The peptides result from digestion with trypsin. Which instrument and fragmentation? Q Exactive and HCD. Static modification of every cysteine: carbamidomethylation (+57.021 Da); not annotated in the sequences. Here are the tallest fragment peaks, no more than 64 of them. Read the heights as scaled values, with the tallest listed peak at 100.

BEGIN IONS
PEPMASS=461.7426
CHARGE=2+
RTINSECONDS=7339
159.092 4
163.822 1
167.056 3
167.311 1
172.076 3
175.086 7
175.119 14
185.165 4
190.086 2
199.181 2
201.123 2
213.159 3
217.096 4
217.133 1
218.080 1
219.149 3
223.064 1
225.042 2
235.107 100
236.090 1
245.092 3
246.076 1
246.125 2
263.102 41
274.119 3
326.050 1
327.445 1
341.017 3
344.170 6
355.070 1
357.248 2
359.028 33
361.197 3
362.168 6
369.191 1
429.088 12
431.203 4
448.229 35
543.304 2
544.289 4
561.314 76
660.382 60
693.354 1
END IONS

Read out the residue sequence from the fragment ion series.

Taking the precursor at m/z 461.7426 with its charge of 2+, we get a neutral mass of 921.471 Da.

y ladder, read from the C-terminal end, beginning with water plus a proton (19.018):
y1 175.119: +156.101 = R
y2 361.197: +186.078 = W
y3 448.229: +87.032 = S
y4 561.314: +113.085 = L/I
y5 660.382: +99.068 = V
Between the last y ion and the whole peptide (MH+): 262.10 = possibly D + F, or M + M (order not shown)

Beginning at a proton (1.007), read the b ions from the N-terminus:
b2 263.102: +262.095 = possibly D + F, or M + M (order not shown)
b3 362.168: +99.066 = V

So far the sequence reads {262.095}VLSWR, with masses in place of the unread parts. Leu and Ile weigh the same, so both are written L.

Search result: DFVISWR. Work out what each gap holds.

262.095 = DF (calculated 262.095)
Peptide mass: 921.471 Da (calculated).

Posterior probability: 0.99
Ions assigned:
159.092 imm. W
175.119 y1
185.165 int VI-CO
201.123 int IS
213.159 int VI
235.107 a2
245.092 b2-H2O
246.125 int SW-CO
263.102 b2
274.119 int SW
344.170 y2-NH3
361.197 y2
362.168 b3
431.203 y3-NH3
448.229 y3
543.304 y4-H2O
544.289 y4-NH3
561.314 y4
660.382 y5